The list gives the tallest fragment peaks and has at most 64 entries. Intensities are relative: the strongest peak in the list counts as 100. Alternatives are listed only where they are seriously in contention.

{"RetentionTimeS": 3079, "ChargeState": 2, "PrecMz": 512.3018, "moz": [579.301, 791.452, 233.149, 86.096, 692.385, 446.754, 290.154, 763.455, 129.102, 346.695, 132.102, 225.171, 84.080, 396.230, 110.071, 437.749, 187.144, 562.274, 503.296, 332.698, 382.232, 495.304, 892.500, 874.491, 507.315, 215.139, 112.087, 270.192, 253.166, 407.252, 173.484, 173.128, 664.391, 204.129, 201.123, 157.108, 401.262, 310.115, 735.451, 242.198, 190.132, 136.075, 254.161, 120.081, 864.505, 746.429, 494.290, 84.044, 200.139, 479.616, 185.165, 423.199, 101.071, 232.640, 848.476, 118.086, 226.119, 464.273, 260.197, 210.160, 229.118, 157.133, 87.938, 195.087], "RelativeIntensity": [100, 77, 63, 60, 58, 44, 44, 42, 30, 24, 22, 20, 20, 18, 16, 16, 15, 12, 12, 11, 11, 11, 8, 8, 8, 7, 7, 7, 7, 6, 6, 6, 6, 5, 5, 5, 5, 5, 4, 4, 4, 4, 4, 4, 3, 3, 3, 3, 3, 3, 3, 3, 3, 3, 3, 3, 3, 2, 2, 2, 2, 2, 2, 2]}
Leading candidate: RLHGDLVTI (high, 99%)
Chemical formula: C45H78N14O13; Error: +1.7 ppm; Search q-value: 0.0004; Protein: Titin (TTN, Q8WZ42); Protein's organism: Homo sapiens; Observed mass: 1022.589 Da; Order not shown by the fragments: R1-L2
What each peak is: b5 (579.30), b7 (791.45), y2 (233.15), immonium L/I (86.10), b6 (692.39), b8²⁺ (446.75), b5²⁺ (290.15), a7 (763.46), b6²⁺ (346.70), y1 (132.10), b7²⁺ (396.23), immonium H (110.07), b8-H2O²⁺ (437.75), b5-NH3 (562.27), parent-H2O²⁺ (503.30), b8 (892.50), b8-H2O (874.49), y2-H2O (215.14), immonium R-NH3 (112.09), b2 (270.19), b2-NH3 (253.17), b3 (407.25), internal-VT-CO (173.13), a6 (664.39), internal-VT (201.12), internal-HGD (310.12), a2 (242.20), a8 (864.51), internal-LHGD (423.20), b4²⁺ (232.64), b4 (464.27), internal-DL (229.12), internal-HG (195.09)

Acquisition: The sample was taken from Homo sapiens. Experimental condition: run type: fraction series; strain: SK-N-MC expressing HLA-A*02:01; material: cells; health: Ewing sarcoma; treatment: interferon gamma; dose: 100 IU/mL; time: 24 h; extract: HLA class I peptides (bb7.2 immunoprecipitation); fraction: 1. No protease step here; the peptides were measured undigested. These are HCD spectra acquired on Orbitrap Fusion.